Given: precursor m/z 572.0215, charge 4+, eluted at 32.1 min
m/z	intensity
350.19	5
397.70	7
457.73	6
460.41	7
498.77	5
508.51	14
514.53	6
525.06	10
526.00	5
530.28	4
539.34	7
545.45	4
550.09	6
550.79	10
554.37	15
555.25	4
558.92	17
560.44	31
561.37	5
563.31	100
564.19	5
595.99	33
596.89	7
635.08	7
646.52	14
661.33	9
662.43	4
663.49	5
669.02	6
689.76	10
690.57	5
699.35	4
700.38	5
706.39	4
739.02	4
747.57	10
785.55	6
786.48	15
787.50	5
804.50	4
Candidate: APLTYDMDSTAALHVPTHC[Carbamidomethyl]GK (confidence 0.99)
Modified residues: carbamidomethylation on C19 | Monoisotopic mass: 2284.0616 Da | Bonds covered: 8 of 20 | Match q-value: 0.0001 | Protein's organism: Trypanosoma brucei | Precursor neutral mass: 2284.057 Da | Residues whose order the peaks leave open: A1-D6, L13-V15, P16-K21
Interpreted peaks: y11(2+) 595.99; y10(2+) 560.44; y12(2+) 646.52; y9(2+) 525.06; y13(2+) 689.76; y14(2+) 747.57; b6 661.33; b6 13C 662.43; y6 699.35

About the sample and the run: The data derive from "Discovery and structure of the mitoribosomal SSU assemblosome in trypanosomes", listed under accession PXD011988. Origin (species): Trypanosoma brucei brucei TREU927. Experimental condition: strain: TREU927; material: affinity-purified mitoribosomal small subunit assembly intermediate. Protein cleavage by trypsin. Measurements were performed with LTQ Orbitrap Elite as the instrument. Low-resolution MS/MS; allow 0.5 m/z on fragment masses.